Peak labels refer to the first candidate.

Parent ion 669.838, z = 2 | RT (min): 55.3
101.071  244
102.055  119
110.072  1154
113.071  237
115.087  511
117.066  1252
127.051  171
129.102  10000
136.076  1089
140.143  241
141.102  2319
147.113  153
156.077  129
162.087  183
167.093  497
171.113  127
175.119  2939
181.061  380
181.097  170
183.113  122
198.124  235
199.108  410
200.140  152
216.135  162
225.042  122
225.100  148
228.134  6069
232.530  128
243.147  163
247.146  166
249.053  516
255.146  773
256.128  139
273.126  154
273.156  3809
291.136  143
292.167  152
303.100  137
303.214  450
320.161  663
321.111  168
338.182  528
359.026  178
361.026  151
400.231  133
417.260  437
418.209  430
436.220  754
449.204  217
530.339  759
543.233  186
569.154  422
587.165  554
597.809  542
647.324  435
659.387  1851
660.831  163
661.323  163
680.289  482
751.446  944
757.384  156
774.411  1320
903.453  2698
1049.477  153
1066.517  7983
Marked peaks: 175.119 = y1 | 303.214 = y2 | 417.260 = y3 | 530.339 = y4 | 659.387 = y5 | 774.411 = y6 | 903.453 = y7 | 1066.517 = y8 | 597.809 = y9(2+) | 273.156 = b2 | 436.220 = b3 | 680.289 = b5 | 400.231 = y3-NH3 | 757.384 = y6-NH3 | 255.146 = b2-H2O | 256.128 = b2-NH3 | 418.209 = b3-H2O | 117.066 = a1 | 660.831 = p-H2O(2+) | 661.323 = p-NH3(2+) | 200.140 = int. IN-CO | 228.134 = int. IN | 243.147 = int. NK | 292.167 = int. KY | 102.055 = Imm-E | 136.076 = Imm-Y
Leading candidate: (cam)-SKYEDEINKR
Assignment confidence: good, 85%
Mods: carbamidomethylation on the N-terminus
Calculated mass: 1337.6575 Da
Backbone bonds with an ion: 9 of 9
Protein's organism: Homo sapiens
Order taken from the database: none

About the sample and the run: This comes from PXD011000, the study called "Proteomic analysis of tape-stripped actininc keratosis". Sample: Homo sapiens. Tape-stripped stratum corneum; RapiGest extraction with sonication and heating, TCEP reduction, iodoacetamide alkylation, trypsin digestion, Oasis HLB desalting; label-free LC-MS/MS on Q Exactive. Sample details: material: skin stratum corneum (tape strip); clinical group: normal skin. Proteins were digested with trypsin. The instrument in this experiment was Q Exactive; ions were fragmented by HCD.